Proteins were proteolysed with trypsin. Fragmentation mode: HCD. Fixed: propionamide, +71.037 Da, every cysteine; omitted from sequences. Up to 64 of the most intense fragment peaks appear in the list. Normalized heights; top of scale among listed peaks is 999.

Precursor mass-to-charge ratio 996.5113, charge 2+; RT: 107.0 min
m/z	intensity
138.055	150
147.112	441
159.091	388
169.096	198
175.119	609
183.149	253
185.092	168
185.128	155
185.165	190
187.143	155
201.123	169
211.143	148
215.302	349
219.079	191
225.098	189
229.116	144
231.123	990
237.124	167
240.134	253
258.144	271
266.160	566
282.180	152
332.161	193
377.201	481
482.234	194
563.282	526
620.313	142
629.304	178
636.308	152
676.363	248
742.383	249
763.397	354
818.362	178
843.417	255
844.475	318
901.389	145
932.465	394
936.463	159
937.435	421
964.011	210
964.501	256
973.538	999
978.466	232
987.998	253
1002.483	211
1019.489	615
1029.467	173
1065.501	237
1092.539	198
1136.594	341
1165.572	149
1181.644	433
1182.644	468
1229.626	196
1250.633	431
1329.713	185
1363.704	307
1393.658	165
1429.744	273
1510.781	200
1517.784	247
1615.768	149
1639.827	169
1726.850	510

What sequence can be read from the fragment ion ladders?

The neutral mass is 1991.008 Da for the 2+ precursor at m/z 996.5113.

y ladder, starting at 19.018 for water plus a proton, read from the C-terminus:
y1 147.112: +128.094 = K
y3 377.201: +230.089 = a gap that may be E + T, or M + V (this step gives no order)
y4 563.282: +186.081 = W
y5 676.363: +113.081 = L/I
y6 763.397: +87.034 = S
y8 973.538: +210.141 = a gap that may be L/I + P (this step gives no order)
y9 1136.594: +163.056 = Y
y10 1250.633: +114.039 = N
y11 1363.704: +113.071 = L/I
y12 1510.781: +147.077 = F
y13 1639.827: +129.046 = E
y14 1726.850: +87.023 = S
MH+ - last y ion: 265.17 = a gap that may be H + K (this step gives no order)

Reading the b ions from the N-terminus, with a proton (1.007) as the start:
b2 266.160: +265.153 = a gap that may be H + K (this step gives no order)
b4 482.234: +216.074 = a gap that may be D + T, or E + S (this step gives no order)
b5 629.304: +147.070 = F
b6 742.383: +113.079 = L/I
b8 1019.489: +277.106 = a gap that may be N + Y (this step gives no order)
b10 1229.626: +210.137 = a gap that may be L/I + P (this step gives no order)
b12 1429.744: +200.118 = a gap that may be L/I + S, or T + V (this step gives no order)

Partial sequence: <265.153>SEFLNY<210.137>SLW<230.089>K. Mass does not tell L from I, so L stands for either.

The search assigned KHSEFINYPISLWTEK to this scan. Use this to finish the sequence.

265.153 Da is KH, whose residues add up to 265.154.
210.137 Da is PI, whose residues add up to 210.137.
230.089 Da is TE, whose residues add up to 230.090.
Its calculated mass is 1991.015 Da, and the precursor gives 1991.008.

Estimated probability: 0.99
Marked peaks:
| m/z | ion |
|---|---|
| 147.112 | y1 |
| 159.091 | immonium W |
| 183.149 | int PI-CO |
| 201.123 | int IS |
| 211.143 | int PI |
| 225.098 | int HS |
| 258.144 | y2-H2O |
| 266.160 | b2 |
| 377.201 | y3 |
| 482.234 | b4 |
| 563.282 | y4 |
| 629.304 | b5 |
| 676.363 | y5 |
| 742.383 | b6 |
| 763.397 | y6 |
| 932.465 | y15²⁺ |
| 973.538 | y8 |
| 987.998 | precursor-NH3²⁺ |
| 1019.489 | b8 |
| 1136.594 | y9 |
| 1229.626 | b10 |
| 1250.633 | y10 |
| 1363.704 | y11 |
| 1429.744 | b12 |
| 1510.781 | y12 |
| 1639.827 | y13 |
| 1726.850 | y14 |